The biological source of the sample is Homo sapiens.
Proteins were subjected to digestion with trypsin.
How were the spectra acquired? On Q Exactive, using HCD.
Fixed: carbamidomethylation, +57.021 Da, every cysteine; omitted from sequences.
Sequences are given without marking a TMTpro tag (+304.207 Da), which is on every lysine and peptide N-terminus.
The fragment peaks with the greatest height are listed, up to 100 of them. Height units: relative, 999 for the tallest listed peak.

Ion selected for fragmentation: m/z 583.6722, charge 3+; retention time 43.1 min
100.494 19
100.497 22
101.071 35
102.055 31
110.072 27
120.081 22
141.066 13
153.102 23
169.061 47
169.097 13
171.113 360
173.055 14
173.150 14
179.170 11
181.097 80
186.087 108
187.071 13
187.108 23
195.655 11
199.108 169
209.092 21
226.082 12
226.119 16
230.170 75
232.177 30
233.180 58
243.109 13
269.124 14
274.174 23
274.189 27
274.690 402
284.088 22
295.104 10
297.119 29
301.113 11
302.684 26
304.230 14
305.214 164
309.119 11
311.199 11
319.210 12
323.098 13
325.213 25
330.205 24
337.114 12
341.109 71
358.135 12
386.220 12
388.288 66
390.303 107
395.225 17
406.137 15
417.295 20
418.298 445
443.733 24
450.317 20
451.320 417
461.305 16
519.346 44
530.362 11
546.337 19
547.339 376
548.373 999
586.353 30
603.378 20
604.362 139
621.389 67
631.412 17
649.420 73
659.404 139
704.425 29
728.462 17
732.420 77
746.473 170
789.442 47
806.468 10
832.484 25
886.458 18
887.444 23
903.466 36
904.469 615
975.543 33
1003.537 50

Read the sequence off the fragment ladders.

From precursor m/z 583.6722 and charge 3+, the neutral mass comes to 1747.995 Da.

y ions in order from the C-terminus, measured from water plus a proton (19.018):
y1 451.320: +432.302 = K(+304.21)
y2 548.373: +97.053 = P
y3 649.420: +101.047 = T
y4 746.473: +97.053 = P
Spacing between the final y ion and MH+: 1002.53 = residues not identified by this step

b fragments, read from the N-terminus, starting with one proton (1.007):
b1 418.298: +417.291 = L/I with the terminal +304.21
b2 547.339: +129.041 = E
b3 604.362: +57.023 = G
b4 732.420: +128.058 = Q
b5 789.442: +57.022 = G
b6 904.469: +115.027 = D
b7 1003.537: +99.068 = V

So the match is LEGQGDVPTPK, and its mass works out to 1747.997 Da. Telling L from I takes more than these masses.

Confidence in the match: confident
Ion assignments: 548.373 is y2 | 904.469 is b6 | 418.298 is b1 | 451.320 is y1 | 274.690 is y2++ | 547.339 is b2 | 171.113 is int PT-CO | 746.473 is y4 | 199.108 is int PT | 305.214 is tag ion | 604.362 is b3 | 186.087 is int GQ | 390.303 is a1 | 181.097 is int PT-H2O | 732.420 is b4 | 649.420 is y3 | 1003.537 is b7 | 169.061 is int EG-H2O | 789.442 is b5 | 519.346 is a2 | 101.071 is imm. Q | 975.543 is a7 | 102.055 is imm. E | 586.353 is b3-H2O | 704.425 is a4 | 325.213 is y3++ | 887.444 is b6-NH3 | 886.458 is b6-H2O | 728.462 is y4-H2O | 631.412 is y3-H2O | 173.055 is int GD | 187.071 is int EG | 243.109 is int GQG | 358.135 is int GQGD | 301.113 is int QGD | 530.362 is y2-H2O